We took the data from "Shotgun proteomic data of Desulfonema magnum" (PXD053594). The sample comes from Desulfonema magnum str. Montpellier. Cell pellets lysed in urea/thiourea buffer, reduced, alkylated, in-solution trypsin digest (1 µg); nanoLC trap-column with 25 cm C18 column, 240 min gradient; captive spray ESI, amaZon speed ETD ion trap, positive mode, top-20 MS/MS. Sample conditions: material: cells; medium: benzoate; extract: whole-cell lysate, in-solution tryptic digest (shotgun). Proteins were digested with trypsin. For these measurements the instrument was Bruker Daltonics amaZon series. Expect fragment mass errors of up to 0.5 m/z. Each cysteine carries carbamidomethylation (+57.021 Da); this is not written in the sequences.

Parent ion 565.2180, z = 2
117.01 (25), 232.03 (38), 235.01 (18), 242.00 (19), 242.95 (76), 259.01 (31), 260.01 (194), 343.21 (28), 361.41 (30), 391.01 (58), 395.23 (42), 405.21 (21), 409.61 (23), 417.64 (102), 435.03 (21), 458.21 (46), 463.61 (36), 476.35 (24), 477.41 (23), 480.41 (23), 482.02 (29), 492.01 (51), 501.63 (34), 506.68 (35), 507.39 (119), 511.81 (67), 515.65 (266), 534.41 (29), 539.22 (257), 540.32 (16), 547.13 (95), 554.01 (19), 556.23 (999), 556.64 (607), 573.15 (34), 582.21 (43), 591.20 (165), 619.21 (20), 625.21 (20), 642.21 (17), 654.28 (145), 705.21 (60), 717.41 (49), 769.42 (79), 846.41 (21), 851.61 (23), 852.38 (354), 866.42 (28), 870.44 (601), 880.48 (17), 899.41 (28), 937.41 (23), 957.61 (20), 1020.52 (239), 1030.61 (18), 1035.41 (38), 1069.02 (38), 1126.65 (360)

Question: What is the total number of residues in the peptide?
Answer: 10 residues long.

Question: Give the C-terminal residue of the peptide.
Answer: Arginine (R)

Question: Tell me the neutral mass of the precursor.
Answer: That works out to 1128.421 Da: (m/z − 1.00728) × 2.

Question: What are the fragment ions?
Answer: 395.23 (y_3 +YGR); 539.22 (y_5 +GS); 654.28 (y_6 +D); 769.42 (y_7 +D); 870.44 (y_8 +T); 515.65 (y_9^2 +C); 260.01 (b_2 +VC); 476.35 (b_4 +TD); 591.20 (b_5 +D); 343.21 (b_3-H2O); 458.21 (b_4-H2O); 573.15 (b_5-H2O); 717.41 (b_7-H2O); 937.41 (b_9-H2O); 556.23 (parent-H2O^2); 540.32 (y_5 M+1)

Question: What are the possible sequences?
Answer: VCTDDGSYGR (confidence 99%)

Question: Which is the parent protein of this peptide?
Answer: Oxidoreductase domain-containing protein (dnm_073740, A0A975BTD4), residues 155 to 164.